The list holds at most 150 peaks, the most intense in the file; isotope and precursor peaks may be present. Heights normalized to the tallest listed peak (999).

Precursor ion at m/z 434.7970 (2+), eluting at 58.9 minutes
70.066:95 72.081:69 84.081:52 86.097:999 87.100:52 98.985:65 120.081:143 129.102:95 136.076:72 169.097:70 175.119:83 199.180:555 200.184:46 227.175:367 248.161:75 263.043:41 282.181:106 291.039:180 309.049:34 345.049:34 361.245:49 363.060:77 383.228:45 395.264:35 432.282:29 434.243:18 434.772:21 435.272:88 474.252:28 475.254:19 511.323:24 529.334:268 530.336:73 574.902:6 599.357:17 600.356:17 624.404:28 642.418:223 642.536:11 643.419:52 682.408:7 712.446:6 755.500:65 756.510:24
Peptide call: ILLPALTK (secure, 99%)
PTMs: none
Elemental formula: C42H77N9O10
Calculated mass: 867.5793 Da
Precursor error: +0.1 ppm
Observed mass: 867.579 Da
Order not fixed by the main ion series: T7-K8
Peaks accounted for:
70.07	imm(P)
84.08	imm(K-NH3)
86.10	imm(L/I)
87.10	imm(L/I) isotope
129.10	y1-H2O
169.10	PA internal
199.18	a2
200.18	a2 isotope
227.18	b2
248.16	y2
282.18	LPA internal
361.25	y3
383.23	PALT internal
395.26	LLPA internal
432.28	y4
511.32	y5-H2O
529.33	y5
530.34	y5 isotope
624.40	y6-H2O
642.42	y6
643.42	y6 isotope
755.50	y7
756.51	y7 isotope

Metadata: Material from Mus musculus was analysed. Experimental condition: material: nuclear extract; extract: GFP-trap immunoprecipitate. Protease for the digest: trypsin. Instrument: Q Exactive HF-X, HCD.